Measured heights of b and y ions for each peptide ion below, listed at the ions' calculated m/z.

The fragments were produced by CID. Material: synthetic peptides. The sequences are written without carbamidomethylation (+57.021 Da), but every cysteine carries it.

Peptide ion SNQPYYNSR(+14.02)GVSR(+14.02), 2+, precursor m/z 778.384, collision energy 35
276.17:150 (y2)
330.14:130 (b3)
345.21:70 (y6 2+)
375.24:40 (y3)
402.23:40 (y7 2+)
427.19:80 (b4)
432.26:640 (y4)
483.76:60 (y8 2+)
562.76:130 (b9 2+)
565.29:30 (y9 2+)
590.26:160 (b5)
591.27:20 (b10 2+)
602.37:60 (y5)
613.82:1000 (y10 2+)
640.80:200 (b11 2+)
677.85:330 (y11 2+)
684.32:30 (b12 2+)
689.41:230 (y6)
734.87:670 (y12 2+)
753.32:170 (b6)
803.45:70 (y7)
867.36:40 (b7)
954.40:10 (b8)
966.51:70 (y8)
1124.51:320 (b9)
1129.57:50 (y9)
1181.53:60 (b10)
1226.63:320 (y10)
1280.60:260 (b11)
1354.69:20 (y11)
1367.63:460 (b12)

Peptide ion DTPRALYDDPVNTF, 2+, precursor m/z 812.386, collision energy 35
267.13:30 (y2)
381.18:40 (y3)
470.24:40 (b4)
541.27:80 (b5)
572.77:20 (b10 2+)
577.30:240 (y5)
622.30:50 (b11 2+)
654.36:220 (b6)
655.82:80 (y11 2+)
679.32:150 (b12 2+)
692.33:100 (y6)
704.35:390 (y12 2+)
729.85:1000 (b13 2+)
754.87:40 (y13 2+)
817.42:60 (b7)
932.45:170 (b8)
970.42:170 (y8)
1047.47:370 (b9)
1083.50:20 (y9)
1144.53:20 (b10)
1154.54:40 (y10)
1243.60:270 (b11)
1357.64:110 (b12)
1407.69:20 (y12)

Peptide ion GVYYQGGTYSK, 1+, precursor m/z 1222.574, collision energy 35
397.21:80 (y3)
483.22:130 (b4)
498.26:130 (y4)
555.28:210 (y5)
611.28:50 (b5)
612.30:1000 (y6)
668.30:20 (b6)
725.33:30 (b7)
740.36:250 (y7)
826.37:70 (b8)
903.42:740 (y8)
989.44:120 (b9)
1066.48:820 (y9)
1076.47:130 (b10)
1165.55:30 (y10)

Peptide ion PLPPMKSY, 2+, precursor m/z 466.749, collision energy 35
182.08:100 (y1)
211.14:360 (b2)
269.11:20 (y2)
308.20:20 (b3)
361.68:790 (y6 2+)
376.21:70 (b7 2+)
418.22:20 (y7 2+)
625.30:30 (y5)
664.39:20 (b6)
722.35:1000 (y6)
751.42:130 (b7)

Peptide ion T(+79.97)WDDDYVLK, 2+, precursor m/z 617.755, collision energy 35
260.20:370 (y2)
319.18:30 (y5 2+)
359.27:430 (y3)
368.10:280 (b2)
376.69:170 (y6 2+)
434.21:40 (y7 2+)
483.13:170 (b3)
522.33:540 (y4)
527.25:280 (y8 2+)
598.15:460 (b4)
637.36:140 (y5)
713.18:130 (b5)
752.38:270 (y6)
867.41:1000 (y7)
876.24:140 (b6)
975.31:110 (b7)
1053.49:280 (y8)
1088.40:160 (b8)

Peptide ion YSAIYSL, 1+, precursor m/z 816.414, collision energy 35
251.10:40 (b2)
322.14:140 (b3)
382.20:140 (y3)
435.22:610 (b4)
495.28:100 (y4)
566.32:160 (y5)
598.29:1000 (b5)
685.32:670 (b6)

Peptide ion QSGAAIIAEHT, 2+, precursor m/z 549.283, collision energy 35
216.10:40 (b2)
257.12:70 (y2)
344.16:50 (b4)
386.17:80 (y3)
413.23:30 (y8 2+)
415.19:50 (b5)
441.74:40 (y9 2+)
457.20:650 (y4)
485.25:30 (y10 2+)
489.75:240 (b10 2+)
528.28:80 (b6)
570.29:1000 (y5)
641.36:60 (b7)
683.37:440 (y6)
712.40:30 (b8)
754.41:260 (y7)
825.45:60 (y8)
841.44:20 (b9)
882.47:180 (y9)
969.50:20 (y10)
978.50:30 (b10)

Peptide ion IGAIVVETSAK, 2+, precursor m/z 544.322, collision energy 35
171.11:60 (b2)
218.15:10 (y2)
242.15:240 (b3)
305.18:40 (y3)
355.23:200 (b4)
406.23:90 (y4)
423.75:20 (y8 2+)
454.30:240 (b5)
459.27:20 (y9 2+)
487.78:40 (y10 2+)
535.27:180 (y5)
553.37:60 (b6)
634.34:670 (y6)
682.41:50 (b7)
733.41:1000 (y7)
783.46:30 (b8)
846.49:200 (y8)
870.49:20 (b9)
917.53:120 (y9)
974.55:110 (y10)

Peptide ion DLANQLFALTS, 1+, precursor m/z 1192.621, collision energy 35
542.26:10 (b5)
651.37:20 (y6)
655.34:60 (b6)
779.43:20 (y7)
802.41:130 (b7)
873.45:270 (b8)
893.47:10 (y8)
986.53:1000 (b9)
1077.59:10 (y10)
1087.58:910 (b10)

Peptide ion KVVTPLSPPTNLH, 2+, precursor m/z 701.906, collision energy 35
228.17:20 (b2)
269.16:20 (y2)
327.24:60 (b3)
383.20:20 (y3)
428.29:250 (b4)
488.27:90 (y9 2+)
525.34:40 (b5)
538.79:60 (y10 2+)
567.83:10 (b11 2+)
581.30:50 (y5)
624.37:60 (b12 2+)
637.86:20 (y12 2+)
638.42:110 (b6)
678.36:890 (y6)
725.46:420 (b7)
765.39:220 (y7)
822.51:20 (b8)
878.47:30 (y8)
975.53:1000 (y9)
1020.61:30 (b10)
1076.57:280 (y10)
1134.65:60 (b11)
1175.64:200 (y11)
1247.74:340 (b12)
1274.71:70 (y12)

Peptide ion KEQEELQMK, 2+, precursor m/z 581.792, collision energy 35
258.14:70 (b2)
260.15:70 (y4 2+)
278.15:326 (y2)
386.20:47 (b3)
389.19:163 (y6 2+)
406.21:116 (y3)
443.22:23 (b7 2+)
453.22:47 (y7 2+)
508.74:116 (b8 2+)
515.25:93 (b4)
517.74:116 (y8 2+)
519.30:349 (y4)
644.29:209 (b5)
648.34:233 (y5)
757.37:233 (b6)
777.38:256 (y6)
885.43:604 (b7)
905.44:395 (y7)
1016.47:698 (b8)
1034.48:1000 (y8)